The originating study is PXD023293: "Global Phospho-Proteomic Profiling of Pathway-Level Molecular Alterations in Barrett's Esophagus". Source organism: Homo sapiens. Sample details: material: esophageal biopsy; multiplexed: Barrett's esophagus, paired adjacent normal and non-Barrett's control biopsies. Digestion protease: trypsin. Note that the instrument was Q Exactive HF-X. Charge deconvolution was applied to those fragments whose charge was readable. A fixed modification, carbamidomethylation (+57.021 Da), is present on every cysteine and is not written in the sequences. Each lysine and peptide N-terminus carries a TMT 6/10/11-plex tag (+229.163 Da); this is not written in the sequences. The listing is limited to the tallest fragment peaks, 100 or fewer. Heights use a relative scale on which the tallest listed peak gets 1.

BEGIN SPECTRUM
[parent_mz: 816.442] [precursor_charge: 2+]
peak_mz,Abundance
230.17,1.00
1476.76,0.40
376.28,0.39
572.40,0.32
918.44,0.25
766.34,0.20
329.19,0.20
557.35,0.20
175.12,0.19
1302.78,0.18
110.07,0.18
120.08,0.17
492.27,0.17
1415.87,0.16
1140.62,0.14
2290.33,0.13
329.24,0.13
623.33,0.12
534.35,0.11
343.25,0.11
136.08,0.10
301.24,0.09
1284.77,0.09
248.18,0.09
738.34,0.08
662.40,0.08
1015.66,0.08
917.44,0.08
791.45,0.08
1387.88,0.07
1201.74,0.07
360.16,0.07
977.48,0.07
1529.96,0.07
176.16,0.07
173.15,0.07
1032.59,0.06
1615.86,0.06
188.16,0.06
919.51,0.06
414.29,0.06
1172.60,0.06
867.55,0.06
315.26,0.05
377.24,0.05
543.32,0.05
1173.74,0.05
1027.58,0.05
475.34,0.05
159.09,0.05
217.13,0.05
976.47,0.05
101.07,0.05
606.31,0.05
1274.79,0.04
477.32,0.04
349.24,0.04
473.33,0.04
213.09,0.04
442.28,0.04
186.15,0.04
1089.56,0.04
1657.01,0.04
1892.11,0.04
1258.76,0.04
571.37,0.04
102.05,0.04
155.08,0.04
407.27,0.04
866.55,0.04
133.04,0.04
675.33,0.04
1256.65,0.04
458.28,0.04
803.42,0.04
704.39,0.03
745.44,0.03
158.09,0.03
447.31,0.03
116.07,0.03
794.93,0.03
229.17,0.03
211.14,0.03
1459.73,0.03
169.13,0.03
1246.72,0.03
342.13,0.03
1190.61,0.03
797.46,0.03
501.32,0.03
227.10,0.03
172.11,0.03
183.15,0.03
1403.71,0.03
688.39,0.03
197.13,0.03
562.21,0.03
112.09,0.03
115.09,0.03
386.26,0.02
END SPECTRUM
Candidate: FDNCPLLTIPGR (firm, 99%)
Mods: only the fixed ones; Molecular formula: C70[13C]4H119N18[15N]O20S; Matched intensity: 32%; Protein: ATP-dependent RNA helicase DHX15 (DHX15, O43143); Residues: 304-315; Species: Homo sapiens; Observed mass: 1630.869 Da; Termini: one end was not made by the enzyme; Residues the ladder does not order: P5-L6, P10-G11
Peak annotations: 112.09 is imm(R-NH3); 120.08 is imm(F); 133.04 is imm(C(cam)); 158.09 is y1-NH3+; 175.12 is y1+; 230.17 is cleaved tag; 329.19 is y3+; 349.24 is a1+; 377.24 is b1+; 442.28 is y4+; 492.27 is b2+; 543.32 is y5+; 606.31 is b3+; 738.34 is a4+; 766.34 is b4+; 866.55 is y8+; 976.47 is b6+; 1089.56 is b7+; 1140.62 is y10+; 1172.60 is b8-H2O+; 1190.61 is b8+